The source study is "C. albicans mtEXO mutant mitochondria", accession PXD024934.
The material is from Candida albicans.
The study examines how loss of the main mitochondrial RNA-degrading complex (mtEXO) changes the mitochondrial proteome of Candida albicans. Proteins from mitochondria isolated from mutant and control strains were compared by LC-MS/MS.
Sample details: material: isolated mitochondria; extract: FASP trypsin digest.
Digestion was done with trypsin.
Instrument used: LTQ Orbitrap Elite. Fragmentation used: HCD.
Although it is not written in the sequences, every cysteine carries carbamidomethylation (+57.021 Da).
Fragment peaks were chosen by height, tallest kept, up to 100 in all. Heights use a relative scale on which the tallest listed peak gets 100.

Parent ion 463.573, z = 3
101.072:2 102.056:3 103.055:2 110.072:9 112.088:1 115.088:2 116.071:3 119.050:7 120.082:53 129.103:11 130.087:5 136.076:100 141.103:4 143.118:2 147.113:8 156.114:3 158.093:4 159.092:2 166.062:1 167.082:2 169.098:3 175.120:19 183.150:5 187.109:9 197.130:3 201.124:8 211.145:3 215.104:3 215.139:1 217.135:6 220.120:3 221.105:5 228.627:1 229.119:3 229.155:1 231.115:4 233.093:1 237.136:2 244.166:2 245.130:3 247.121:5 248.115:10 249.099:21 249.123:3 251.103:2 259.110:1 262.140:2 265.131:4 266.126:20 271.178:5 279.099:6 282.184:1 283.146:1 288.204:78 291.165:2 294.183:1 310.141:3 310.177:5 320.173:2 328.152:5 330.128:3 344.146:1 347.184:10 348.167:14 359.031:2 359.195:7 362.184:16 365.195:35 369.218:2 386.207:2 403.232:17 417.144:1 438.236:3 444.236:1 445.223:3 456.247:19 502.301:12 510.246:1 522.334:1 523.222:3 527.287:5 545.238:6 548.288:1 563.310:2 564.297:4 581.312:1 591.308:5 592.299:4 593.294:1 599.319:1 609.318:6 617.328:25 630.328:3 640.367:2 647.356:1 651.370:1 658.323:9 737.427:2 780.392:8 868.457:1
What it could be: {"QHVPFYDVDIR": "99%"}
Mods: none; Calculated monoisotopic mass: 1387.6884 Da; Explained intensity: 70%; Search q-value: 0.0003; From protein: Bifunctional protein GAL10 (GAL10, A0A1D8PCN0); Location: 53-63
Interpreted peaks:
| m/z | ion |
|---|---|
| 175.12 | y1 |
| 288.20 | y2 |
| 403.23 | y3 |
| 502.30 | y4 |
| 617.33 | y5 |
| 780.39 | y6 |
| 266.13 | b2 |
| 365.20 | b3 |
| 609.32 | b5 |
| 158.09 | y1-NH3 |
| 271.18 | y2-NH3 |
| 386.21 | y3-NH3 |
| 599.32 | y5-H2O |
| 248.12 | b2-H2O |
| 249.10 | b2-NH3 |
| 347.18 | b3-H2O |
| 348.17 | b3-NH3 |
| 444.24 | b4-H2O |
| 445.22 | b4-NH3 |
| 591.31 | b5-H2O |
| 101.07 | a1 |
| 187.11 | internal DV-CO |
| 197.13 | internal VP |
| 201.12 | internal DI-CO |
| 215.10 | internal DV |
| 217.14 | internal PF-CO |
| 229.12 | internal DI |
| 237.14 | internal HV |
| 245.13 | internal PF |
| 251.10 | internal YD-CO |
| 279.10 | internal YD |
| 523.22 | internal PFYD |
| 110.07 | imm(H) |
| 112.09 | imm(R-NH3) |
| 120.08 | imm(F) |
| 136.08 | imm(Y) |